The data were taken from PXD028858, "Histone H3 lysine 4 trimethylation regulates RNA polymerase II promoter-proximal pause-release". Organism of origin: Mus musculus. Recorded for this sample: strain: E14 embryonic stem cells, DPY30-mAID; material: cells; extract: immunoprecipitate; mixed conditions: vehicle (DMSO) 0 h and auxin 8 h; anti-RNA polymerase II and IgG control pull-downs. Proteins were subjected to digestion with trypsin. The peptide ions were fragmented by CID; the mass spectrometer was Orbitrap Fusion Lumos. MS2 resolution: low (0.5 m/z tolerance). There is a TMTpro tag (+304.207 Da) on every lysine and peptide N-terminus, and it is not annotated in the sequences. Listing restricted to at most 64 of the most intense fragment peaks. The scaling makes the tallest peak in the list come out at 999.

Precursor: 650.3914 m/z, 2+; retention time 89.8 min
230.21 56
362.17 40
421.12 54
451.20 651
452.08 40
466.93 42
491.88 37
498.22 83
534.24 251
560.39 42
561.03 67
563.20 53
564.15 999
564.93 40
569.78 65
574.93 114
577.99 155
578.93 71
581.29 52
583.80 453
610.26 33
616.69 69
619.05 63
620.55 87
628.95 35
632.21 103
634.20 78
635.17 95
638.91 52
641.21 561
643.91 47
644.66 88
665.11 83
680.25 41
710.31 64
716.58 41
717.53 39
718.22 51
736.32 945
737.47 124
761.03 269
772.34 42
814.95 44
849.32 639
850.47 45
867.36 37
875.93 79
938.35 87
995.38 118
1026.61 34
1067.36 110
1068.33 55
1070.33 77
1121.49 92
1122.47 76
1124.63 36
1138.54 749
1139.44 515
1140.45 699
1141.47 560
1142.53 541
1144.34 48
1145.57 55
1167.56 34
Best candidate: GESSAIK, 0.40 / GSDTAIK, 0.20
Another sequence also explains some of the peaks.
Precursor neutral mass: 1298.768 Da
Interpreted peaks for the leading candidate: {"y1": 451.20, "y2": 564.15, "y3": 635.17, "y6": 938.35, "b1": 362.17, "b3": 577.99, "b4": 665.11, "b5": 736.32, "b6": 849.32, "b5-H2O": 718.22, "parent-H2O++": 641.21, "y1 M+1": 452.08, "b3 M+1": 578.93, "b5 M+1": 737.47, "b6 M+1": 850.47}